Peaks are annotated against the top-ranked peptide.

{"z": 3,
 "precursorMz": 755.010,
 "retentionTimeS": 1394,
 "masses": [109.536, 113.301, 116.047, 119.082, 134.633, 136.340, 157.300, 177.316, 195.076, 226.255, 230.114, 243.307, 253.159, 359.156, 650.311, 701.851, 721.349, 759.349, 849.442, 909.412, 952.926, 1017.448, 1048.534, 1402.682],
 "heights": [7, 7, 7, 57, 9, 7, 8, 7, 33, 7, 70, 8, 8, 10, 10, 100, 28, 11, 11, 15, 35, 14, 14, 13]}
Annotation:
mz,ion
650.311,y6
721.349,y7 +A
849.442,y8 +K
1048.534,y10 +AQ
1402.682,y13 +PQE
701.851,y13^2
759.349,y14^2 +D
909.412,y17^2 +GDQ
952.926,y18^2 +S
1017.448,y19^2 +E
230.114,b2 +TQ
359.156,b3 +E
Interpretation: TQESGDQDPQEAQKASSATER
Est. probability: 90%
Other possibilities: n/a
Mods: none | Chemical formula: C88H143N29O41 | Theoretical neutral mass: 2261.9996 Da | Explained intensity: 67% | Backbone bonds with an ion: 9 of 20 | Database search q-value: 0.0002 | From protein: Ladinin-1 (LAD1, O00515) | Protein positions: 482-502 | Species: Homo sapiens | Precursor neutral mass: 2262.008 Da | Stretches of unproven order: T1-Q2, G5-Q7, P9-E11, A12-Q13, S16-R21

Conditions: Taxon: Homo sapiens. Sample conditions: run type: fraction series; material: kidney cortex biopsy, pooled; fraction: gel slice 11. Proteins were subjected to digestion with trypsin. Acquisition was done on Q Exactive HF.